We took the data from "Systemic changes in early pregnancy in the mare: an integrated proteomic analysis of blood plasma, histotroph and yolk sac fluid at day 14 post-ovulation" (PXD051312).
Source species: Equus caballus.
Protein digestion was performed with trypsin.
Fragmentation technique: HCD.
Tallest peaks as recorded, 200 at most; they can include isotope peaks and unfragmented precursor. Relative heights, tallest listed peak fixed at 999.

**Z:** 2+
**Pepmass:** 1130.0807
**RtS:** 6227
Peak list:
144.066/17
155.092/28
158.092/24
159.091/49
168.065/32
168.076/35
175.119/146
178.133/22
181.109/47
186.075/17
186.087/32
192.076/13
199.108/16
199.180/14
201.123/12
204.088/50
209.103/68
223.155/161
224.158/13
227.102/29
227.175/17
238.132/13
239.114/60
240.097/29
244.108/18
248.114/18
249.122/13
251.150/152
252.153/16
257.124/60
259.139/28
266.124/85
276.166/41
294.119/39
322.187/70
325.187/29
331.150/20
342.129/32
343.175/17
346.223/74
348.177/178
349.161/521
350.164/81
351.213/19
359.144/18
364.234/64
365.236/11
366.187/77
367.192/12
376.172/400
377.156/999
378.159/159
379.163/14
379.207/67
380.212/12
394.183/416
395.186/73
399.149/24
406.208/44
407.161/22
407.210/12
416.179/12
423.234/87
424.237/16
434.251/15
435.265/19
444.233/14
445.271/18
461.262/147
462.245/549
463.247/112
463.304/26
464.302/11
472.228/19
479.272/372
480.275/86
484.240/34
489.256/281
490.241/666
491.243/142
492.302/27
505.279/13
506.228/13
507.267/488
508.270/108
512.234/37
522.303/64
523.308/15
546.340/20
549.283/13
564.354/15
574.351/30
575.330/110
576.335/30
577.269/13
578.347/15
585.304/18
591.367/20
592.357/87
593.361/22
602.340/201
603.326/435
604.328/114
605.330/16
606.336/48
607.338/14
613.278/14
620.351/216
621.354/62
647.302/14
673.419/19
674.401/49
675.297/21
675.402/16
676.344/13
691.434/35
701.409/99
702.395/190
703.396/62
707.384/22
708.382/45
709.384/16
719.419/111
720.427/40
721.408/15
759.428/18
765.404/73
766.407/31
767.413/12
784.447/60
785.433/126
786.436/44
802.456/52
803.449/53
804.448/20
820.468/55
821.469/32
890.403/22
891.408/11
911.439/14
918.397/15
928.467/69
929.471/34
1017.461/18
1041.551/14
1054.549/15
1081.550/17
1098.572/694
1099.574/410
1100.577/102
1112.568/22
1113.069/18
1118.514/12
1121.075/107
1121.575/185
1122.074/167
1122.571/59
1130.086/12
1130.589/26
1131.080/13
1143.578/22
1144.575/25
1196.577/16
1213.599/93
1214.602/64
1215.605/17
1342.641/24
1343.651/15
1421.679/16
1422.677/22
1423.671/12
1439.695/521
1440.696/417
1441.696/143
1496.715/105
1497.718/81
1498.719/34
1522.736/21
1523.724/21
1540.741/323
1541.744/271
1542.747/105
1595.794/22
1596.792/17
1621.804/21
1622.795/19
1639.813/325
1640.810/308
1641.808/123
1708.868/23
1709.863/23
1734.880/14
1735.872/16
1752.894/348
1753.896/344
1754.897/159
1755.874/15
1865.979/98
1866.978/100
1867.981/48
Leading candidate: QGAHIIVTPEDGIYGWVFTR (very strong)
PTMs: none
Formula: C105H155N27O29
Calculated mass: 2258.1484 Da
Mass error: -0.7 ppm
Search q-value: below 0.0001
Measured neutral mass: 2258.147 Da
Order not fixed by the main ion series: Q1-G2
Labelled peaks: [(175.119, "y1"), (276.166, "y2"), (423.234, "y3"), (522.303, "y4"), (708.382, "y5"), (765.404, "y6"), (928.467, "y7"), (1041.551, "y8"), (1098.572, "y9"), (1213.599, "y10"), (1342.641, "y11"), (1439.695, "y12"), (1540.741, "y13"), (1639.813, "y14"), (1752.894, "y15"), (1865.979, "y16"), (186.087, "b2"), (257.124, "b3"), (394.183, "b4"), (507.267, "b5"), (620.351, "b6"), (719.419, "b7"), (820.468, "b8"), (259.139, "y2-NH3"), (406.208, "y3-NH3"), (505.279, "y4-NH3"), (911.439, "y7-NH3"), (1081.550, "y9-NH3"), (1196.577, "y10-NH3"), (1421.679, "y12-H2O"), (1422.677, "y12-NH3"), (1522.736, "y13-H2O"), (1621.804, "y14-H2O"), (1734.880, "y15-H2O"), (1735.872, "y15-NH3"), (168.076, "b2-H2O"), (239.114, "b3-H2O"), (240.097, "b3-NH3"), (376.172, "b4-H2O"), (377.156, "b4-NH3"), (489.256, "b5-H2O"), (490.241, "b5-NH3"), (602.340, "b6-H2O"), (603.326, "b6-NH3"), (701.409, "b7-H2O"), (702.395, "b7-NH3"), (802.456, "b8-H2O"), (1143.578, "b11-H2O"), (158.092, "a2"), (366.187, "a4"), (479.272, "a5"), (592.357, "a6"), (1121.075, "precursor-H2O^2"), (1121.575, "precursor-NH3^2"), (1130.086, "precursor^2"), (181.109, "int. AH-CO"), (199.108, "int. TP"), (199.180, "int. II-CO"), (201.123, "int. VT"), (209.103, "int. AH"), (223.155, "int. HI-CO"), (227.102, "int. PE"), (227.175, "int. II"), (244.108, "int. GW"), (249.122, "int. FT"), (251.150, "int. HI"), (266.124, "int. GAH"), (322.187, "int. AHI"), (342.129, "int. PED"), (343.175, "int. GWV"), (364.234, "int. HII"), (379.207, "int. GAHI"), (399.149, "int. PEDG"), (463.304, "int. HIIV"), (512.234, "int. PEDGI"), (675.297, "int. PEDGIY"), (159.091, "imm(W)"), (224.158, "int. HI-CO isotope"), (252.153, "int. HI isotope"), (365.236, "int. HII isotope"), (367.192, "a4 isotope"), (378.159, "b4-NH3 isotope"), (379.163, "b4-NH3 2nd isotope"), (380.212, "int. GAHI isotope"), (395.186, "b4 isotope"), (407.210, "y3-NH3 isotope"), (424.237, "y3 isotope"), (464.302, "int. HIIV isotope"), (480.275, "a5 isotope"), (491.243, "b5-NH3 isotope"), (508.270, "b5 isotope"), (523.308, "y4 isotope"), (593.361, "a6 isotope"), (604.328, "b6-NH3 isotope"), (605.330, "b6-NH3 2nd isotope"), (621.354, "b6 isotope"), (703.396, "b7-NH3 isotope"), (709.384, "y5 isotope"), (720.427, "b7 isotope"), (766.407, "y6 isotope"), (767.413, "y6 2nd isotope"), (821.469, "b8 isotope"), (929.471, "y7 isotope"), (1099.574, "y9 isotope"), (1100.577, "y9 2nd isotope"), (1122.074, "precursor-NH3^2 isotope"), (1122.571, "precursor-NH3^2 2nd isotope"), (1130.589, "precursor^2 isotope"), (1144.575, "b11-H2O isotope"), (1214.602, "y10 isotope"), (1215.605, "y10 2nd isotope"), (1343.651, "y11 isotope"), (1423.671, "y12-NH3 isotope"), (1440.696, "y12 isotope"), (1441.696, "y12 2nd isotope"), (1541.744, "y13 isotope"), (1542.747, "y13 2nd isotope"), (1622.795, "y14-H2O isotope"), (1640.810, "y14 isotope"), (1641.808, "y14 2nd isotope"), (1753.896, "y15 isotope"), (1754.897, "y15 2nd isotope"), (1866.978, "y16 isotope"), (1867.981, "y16 2nd isotope")]